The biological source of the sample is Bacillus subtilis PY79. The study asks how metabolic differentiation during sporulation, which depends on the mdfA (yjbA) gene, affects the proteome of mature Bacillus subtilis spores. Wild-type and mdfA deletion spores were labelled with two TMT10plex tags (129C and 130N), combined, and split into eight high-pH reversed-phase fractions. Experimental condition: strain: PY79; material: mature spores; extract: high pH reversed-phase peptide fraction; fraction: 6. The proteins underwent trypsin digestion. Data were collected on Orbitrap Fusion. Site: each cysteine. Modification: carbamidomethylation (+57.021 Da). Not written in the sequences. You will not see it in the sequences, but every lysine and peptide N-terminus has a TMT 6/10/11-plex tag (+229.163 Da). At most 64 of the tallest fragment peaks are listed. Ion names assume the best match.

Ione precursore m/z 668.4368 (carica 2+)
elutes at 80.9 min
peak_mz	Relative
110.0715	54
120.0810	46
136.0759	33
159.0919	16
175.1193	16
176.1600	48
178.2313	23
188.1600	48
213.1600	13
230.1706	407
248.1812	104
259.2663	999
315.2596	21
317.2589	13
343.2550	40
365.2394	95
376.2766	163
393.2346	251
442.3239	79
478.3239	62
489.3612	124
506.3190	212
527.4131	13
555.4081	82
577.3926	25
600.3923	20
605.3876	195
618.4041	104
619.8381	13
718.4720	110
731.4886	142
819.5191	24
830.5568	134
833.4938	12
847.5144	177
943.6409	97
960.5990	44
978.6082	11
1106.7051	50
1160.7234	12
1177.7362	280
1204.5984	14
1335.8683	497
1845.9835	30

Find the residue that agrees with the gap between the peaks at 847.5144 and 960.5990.
The residue mass of leucine or isoleucine (L/I) is 113.0841, which matches the gap of 113.0846.

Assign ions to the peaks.
136.0759 is imm Y | 213.1600 is int IV | 230.1706 is tag ion | 365.2394 is a1 | 376.2766 is y1 | 393.2346 is b1 | 478.3239 is a2 | 489.3612 is y2 | 506.3190 is b2 | 577.3926 is a3 | 600.3923 is y3-H2O | 605.3876 is b3 | 618.4041 is y3 | 718.4720 is b4 | 731.4886 is y4 | 819.5191 is a5 | 830.5568 is y5 | 847.5144 is b5 | 943.6409 is y6 | 960.5990 is b6 | 1335.8683 is p

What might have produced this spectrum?
YIVLELK, near certain

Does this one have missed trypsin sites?
Missed cleavages: none.

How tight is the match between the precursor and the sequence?
Against the calculated m/z of 668.4362, the error is +0.8 ppm.